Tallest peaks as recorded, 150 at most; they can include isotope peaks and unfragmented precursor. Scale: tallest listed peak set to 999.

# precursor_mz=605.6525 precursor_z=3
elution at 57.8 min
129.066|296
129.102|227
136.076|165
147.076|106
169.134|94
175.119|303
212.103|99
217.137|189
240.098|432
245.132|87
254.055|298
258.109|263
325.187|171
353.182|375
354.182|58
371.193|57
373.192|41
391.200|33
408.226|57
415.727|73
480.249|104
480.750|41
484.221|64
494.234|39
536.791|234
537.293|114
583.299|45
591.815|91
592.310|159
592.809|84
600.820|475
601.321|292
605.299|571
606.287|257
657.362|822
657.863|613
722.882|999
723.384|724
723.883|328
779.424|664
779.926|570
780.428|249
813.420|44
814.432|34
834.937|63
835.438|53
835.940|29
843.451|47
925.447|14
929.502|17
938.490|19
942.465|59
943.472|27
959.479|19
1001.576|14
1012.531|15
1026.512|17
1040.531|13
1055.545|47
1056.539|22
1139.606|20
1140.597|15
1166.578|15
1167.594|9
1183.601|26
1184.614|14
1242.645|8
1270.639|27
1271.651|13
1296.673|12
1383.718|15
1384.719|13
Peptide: EQIMLQIEQERLER, confident, 99%
Modified residues: none
Error: +0.0 ppm
Explained intensity: 76%
Cleavages seen: 9 of 13
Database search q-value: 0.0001
Species: Mus musculus
Observed mass: 1813.936 Da
Order not shown by the fragments: Q9-E13
Peak assignments:
  175.119 y1
  217.137 IM-CO internal
  240.098 b2-H2O
  245.132 IM internal
  258.109 b2
  353.182 b3-H2O
  354.182 b3-H2O M+1
  371.193 b3
  373.192 QIM internal
  415.727 y6++
  480.249 y7++
  480.750 y7++ M+1
  484.221 b4-H2O
  536.791 y8++
  537.293 y8++ M+1
  591.815 y9-H2O++
  592.310 y9-NH3++
  592.809 y9-NH3++ M+1
  600.820 y9++
  601.321 y9++ M+1
  657.362 y10++
  657.863 y10++ M+1
  722.882 y11++
  723.384 y11++ M+1
  723.883 y11++ M+2
  779.424 y12++
  779.926 y12++ M+1
  780.428 y12++ M+2
  813.420 y6-NH3
  834.937 y13-NH3++
  835.438 y13-NH3++ M+1
  835.940 y13-NH3++ M+2
  843.451 y13++
  942.465 y7-NH3
  943.472 y7-NH3 M+1
  1055.545 y8-NH3
  1183.601 y9-NH3
  1184.614 y9-NH3 M+1

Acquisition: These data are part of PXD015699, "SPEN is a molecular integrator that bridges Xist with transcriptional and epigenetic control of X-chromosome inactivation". Species of origin: Mus musculus. The sample: material: nuclear extract; extract: GFP-trap immunoprecipitate. Protein cleavage by trypsin. Instrument: Q Exactive HF-X (fragmentation by HCD).